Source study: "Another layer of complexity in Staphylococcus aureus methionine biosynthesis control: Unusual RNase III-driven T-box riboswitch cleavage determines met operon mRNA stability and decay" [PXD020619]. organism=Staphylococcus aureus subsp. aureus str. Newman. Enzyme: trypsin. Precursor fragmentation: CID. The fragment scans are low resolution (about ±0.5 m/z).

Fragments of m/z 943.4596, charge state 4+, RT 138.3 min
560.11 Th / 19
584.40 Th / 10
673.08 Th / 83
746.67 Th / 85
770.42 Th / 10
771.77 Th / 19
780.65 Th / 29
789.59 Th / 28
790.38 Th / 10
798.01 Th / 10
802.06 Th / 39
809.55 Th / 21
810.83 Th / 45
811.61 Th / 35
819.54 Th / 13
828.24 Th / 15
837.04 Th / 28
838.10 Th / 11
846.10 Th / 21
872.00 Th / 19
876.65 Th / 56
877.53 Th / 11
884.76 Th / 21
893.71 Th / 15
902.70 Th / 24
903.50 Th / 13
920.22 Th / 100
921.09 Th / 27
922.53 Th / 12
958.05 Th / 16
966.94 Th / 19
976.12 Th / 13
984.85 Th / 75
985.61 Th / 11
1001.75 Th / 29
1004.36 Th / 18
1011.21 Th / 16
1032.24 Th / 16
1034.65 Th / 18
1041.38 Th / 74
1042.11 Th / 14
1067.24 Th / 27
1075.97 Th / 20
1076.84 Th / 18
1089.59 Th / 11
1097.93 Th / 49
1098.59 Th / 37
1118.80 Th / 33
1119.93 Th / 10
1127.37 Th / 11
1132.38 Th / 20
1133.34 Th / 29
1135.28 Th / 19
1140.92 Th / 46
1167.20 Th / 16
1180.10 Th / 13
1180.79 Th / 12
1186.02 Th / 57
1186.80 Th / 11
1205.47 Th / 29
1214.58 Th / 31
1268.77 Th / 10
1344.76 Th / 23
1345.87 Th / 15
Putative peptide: DTGTGDTLC[Carbamidomethyl]GEKNDIILESMEFPEPVIHLSVEPK, 99%
Mods: carbamidomethylation on C9
Molecular formula: C163H260N40O58S2
Monoisotopic mass: 3769.8067 Da
Backbone bonds with an ion: 13 of 33
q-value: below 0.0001
Protein: Elongation factor G (fusA, A6QEJ9)
Position in protein: 382-415
Observed mass: 3769.809 Da
Peak identities:
560.11 Th / 19 [none]
584.40 Th / 10 [none]
673.08 Th / 83 [y12(2+)]
746.67 Th / 85 [y13(2+)]
770.42 Th / 10 [none]
771.77 Th / 19 [none]
780.65 Th / 29 [none]
789.59 Th / 28 [b15(2+)]
790.38 Th / 10 [none]
798.01 Th / 10 [none]
802.06 Th / 39 [none]
809.55 Th / 21 [y7]
810.83 Th / 45 [none]
811.61 Th / 35 [none]
819.54 Th / 13 [none]
828.24 Th / 15 [none]
837.04 Th / 28 [none]
838.10 Th / 11 [none]
846.10 Th / 21 [b16(2+) or y22(3+)]
872.00 Th / 19 [none]
876.65 Th / 56 [y15(2+)]
877.53 Th / 11 [none]
884.76 Th / 21 [none]
893.71 Th / 15 [none]
902.70 Th / 24 [b17(2+)]
903.50 Th / 13 [none]
920.22 Th / 100 [y16(2+)]
921.09 Th / 27 [none]
922.53 Th / 12 [y8]
958.05 Th / 16 [none]
966.94 Th / 19 [b18(2+)]
976.12 Th / 13 [none]
984.85 Th / 75 [y17(2+)]
985.61 Th / 11 [none]
1001.75 Th / 29 [none]
1004.36 Th / 18 [none]
1011.21 Th / 16 [none]
1032.24 Th / 16 [none]
1034.65 Th / 18 [none]
1041.38 Th / 74 [y18(2+)]
1042.11 Th / 14 [y27(3+)]
1067.24 Th / 27 [none]
1075.97 Th / 20 [none]
1076.84 Th / 18 [none]
1089.59 Th / 11 [none]
1097.93 Th / 49 [y19(2+)]
1098.59 Th / 37 [none]
1118.80 Th / 33 [y10]
1119.93 Th / 10 [y10 13C]
1127.37 Th / 11 [none]
1132.38 Th / 20 [none]
1133.34 Th / 29 [none]
1135.28 Th / 19 [none]
1140.92 Th / 46 [b21(2+)]
1167.20 Th / 16 [none]
1180.10 Th / 13 [none]
1180.79 Th / 12 [none]
1186.02 Th / 57 [y32(3+)]
1186.80 Th / 11 [none]
1205.47 Th / 29 [none]
1214.58 Th / 31 [none]
1268.77 Th / 10 [y22(2+)]
1344.76 Th / 23 [y12]
1345.87 Th / 15 [y12 13C]